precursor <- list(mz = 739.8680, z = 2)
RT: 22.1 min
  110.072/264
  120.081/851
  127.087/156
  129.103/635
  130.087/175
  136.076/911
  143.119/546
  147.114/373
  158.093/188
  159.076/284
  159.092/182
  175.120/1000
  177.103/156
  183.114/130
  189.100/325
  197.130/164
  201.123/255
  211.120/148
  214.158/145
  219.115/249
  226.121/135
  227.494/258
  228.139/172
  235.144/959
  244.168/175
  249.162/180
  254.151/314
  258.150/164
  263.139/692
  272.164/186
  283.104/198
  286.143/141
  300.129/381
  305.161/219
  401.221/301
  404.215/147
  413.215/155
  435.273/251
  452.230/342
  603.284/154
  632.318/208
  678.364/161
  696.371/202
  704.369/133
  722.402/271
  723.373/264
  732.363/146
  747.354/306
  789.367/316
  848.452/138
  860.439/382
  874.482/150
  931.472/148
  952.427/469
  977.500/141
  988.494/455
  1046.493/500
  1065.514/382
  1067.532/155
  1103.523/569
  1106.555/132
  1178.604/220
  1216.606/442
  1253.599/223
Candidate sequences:
* VYLDGALDEVE[Carbamidomethyl]AK (medium, 70%)
Marked peaks: 129.103 [y1-H2O], 130.087 [y1-NH3], 136.076 [imm(Y)], 147.114 [y1], 201.123 [y2-NH3], 235.144 [a2], 263.139 [b2], 404.215 [y3], 632.318 [y5], 747.354 [y6], 860.439 [y7], 931.472 [y8], 988.494 [y9], 1103.523 [y10], 1216.606 [y11]

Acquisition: Digest: trypsin. Mass spectrometer Q Exactive HF, fragmentation HCD.